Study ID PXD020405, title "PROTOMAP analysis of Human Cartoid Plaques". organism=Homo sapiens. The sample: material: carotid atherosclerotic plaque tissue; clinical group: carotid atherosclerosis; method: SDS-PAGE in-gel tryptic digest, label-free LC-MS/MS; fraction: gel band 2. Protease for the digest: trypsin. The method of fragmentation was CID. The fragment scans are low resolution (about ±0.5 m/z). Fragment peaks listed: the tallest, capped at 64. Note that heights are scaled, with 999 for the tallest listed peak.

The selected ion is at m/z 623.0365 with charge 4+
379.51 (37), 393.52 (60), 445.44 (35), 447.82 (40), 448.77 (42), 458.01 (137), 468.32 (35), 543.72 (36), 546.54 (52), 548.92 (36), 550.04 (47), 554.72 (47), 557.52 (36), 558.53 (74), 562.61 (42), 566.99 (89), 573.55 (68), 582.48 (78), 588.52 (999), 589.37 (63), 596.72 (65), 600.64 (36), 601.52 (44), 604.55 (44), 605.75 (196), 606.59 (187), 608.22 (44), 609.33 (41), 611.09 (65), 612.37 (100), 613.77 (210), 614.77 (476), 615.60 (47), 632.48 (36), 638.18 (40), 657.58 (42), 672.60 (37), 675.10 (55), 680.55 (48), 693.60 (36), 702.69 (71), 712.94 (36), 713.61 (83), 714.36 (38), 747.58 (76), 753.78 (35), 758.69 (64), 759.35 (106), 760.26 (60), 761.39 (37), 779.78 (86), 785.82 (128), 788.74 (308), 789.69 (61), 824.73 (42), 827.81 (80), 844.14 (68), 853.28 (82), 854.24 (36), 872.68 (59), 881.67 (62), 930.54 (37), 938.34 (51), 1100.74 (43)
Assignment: SFSANMM(+15.99)EESEMC(+57.02)AVPGGLAKVK
Certainty: 0.60
Also possible: SFSANM(+15.99)MEESEMC(+57.02)AVPGGLAKVK, probability 0.20; SFSANMMEESEM(+15.99)C(+57.02)AVPGGLAKVK, probability 0.10
These differ only in where the modification sits.
Taxon: Homo sapiens
Neutral mass: 2488.117 Da
Peak assignments for the leading candidate: 445.44 (y4), 458.01 (b8²⁺), 558.53 (y5), 638.18 (b6), 680.55 (y13²⁺), 779.78 (y15-H2O²⁺ or y15-NH3²⁺), 788.74 (y15²⁺), 853.28 (y16²⁺)